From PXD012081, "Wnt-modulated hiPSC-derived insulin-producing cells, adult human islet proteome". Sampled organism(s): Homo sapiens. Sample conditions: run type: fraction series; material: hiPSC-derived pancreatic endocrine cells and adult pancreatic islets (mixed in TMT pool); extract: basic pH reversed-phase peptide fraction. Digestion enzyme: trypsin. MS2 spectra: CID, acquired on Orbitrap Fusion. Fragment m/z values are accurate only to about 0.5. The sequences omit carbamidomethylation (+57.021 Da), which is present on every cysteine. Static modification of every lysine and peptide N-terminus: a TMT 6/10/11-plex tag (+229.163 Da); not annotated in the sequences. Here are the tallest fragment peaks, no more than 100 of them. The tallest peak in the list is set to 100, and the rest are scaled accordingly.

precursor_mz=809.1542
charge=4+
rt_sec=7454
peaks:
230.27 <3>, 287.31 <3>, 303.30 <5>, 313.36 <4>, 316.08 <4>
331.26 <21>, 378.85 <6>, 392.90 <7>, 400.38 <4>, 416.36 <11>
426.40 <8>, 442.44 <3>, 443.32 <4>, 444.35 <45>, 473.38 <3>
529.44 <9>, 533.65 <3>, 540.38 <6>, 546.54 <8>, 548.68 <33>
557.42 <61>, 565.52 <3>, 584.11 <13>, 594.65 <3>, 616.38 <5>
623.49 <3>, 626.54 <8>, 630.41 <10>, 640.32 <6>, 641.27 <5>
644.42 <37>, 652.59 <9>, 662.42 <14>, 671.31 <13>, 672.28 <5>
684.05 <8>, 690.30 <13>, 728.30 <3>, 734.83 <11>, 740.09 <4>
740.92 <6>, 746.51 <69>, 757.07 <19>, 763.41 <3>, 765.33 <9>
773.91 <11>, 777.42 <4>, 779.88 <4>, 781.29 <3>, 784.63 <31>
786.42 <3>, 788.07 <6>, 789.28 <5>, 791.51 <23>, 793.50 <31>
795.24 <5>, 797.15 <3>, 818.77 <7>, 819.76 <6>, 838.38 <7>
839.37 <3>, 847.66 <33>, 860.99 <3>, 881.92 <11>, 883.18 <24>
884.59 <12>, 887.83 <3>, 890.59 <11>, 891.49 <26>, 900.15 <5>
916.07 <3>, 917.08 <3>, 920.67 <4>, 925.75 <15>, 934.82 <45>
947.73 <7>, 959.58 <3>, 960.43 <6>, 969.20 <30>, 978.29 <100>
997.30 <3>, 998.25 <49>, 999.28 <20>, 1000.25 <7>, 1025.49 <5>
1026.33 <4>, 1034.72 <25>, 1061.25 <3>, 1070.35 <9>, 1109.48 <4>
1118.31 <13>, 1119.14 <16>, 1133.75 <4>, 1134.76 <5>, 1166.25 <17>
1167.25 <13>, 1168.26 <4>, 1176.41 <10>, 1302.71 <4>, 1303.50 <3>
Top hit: YM[+15.9949]MIVDPAISSSGPAGSYRPYDEGLRR (more likely than not, 75%); or YMM[+15.9949]IVDPAISSSGPAGSYRPYDEGLRR (less likely, 20%)
Species: Homo sapiens
Precursor neutral mass: 3232.588 Da
Peak annotations for the leading candidate:
mz,ion
331.26,y2
444.35,y3
630.41,y5
734.83,y12²⁺
546.54,y14³⁺
934.82,y17²⁺
978.29,y18²⁺
652.59,y18³⁺
1034.72,y19²⁺
690.30,y19³⁺
1070.35,y20²⁺
1118.31,y21²⁺
1176.41,y22²⁺
784.63,y22³⁺
671.31,b3
998.25,b6
1302.71,b22²⁺
728.30,y6-NH3
881.92,y16-H2O²⁺
847.66,y15²⁺ or b14²⁺
883.18,b5 or b15²⁺
672.28,b3 13C
999.28,b6 13C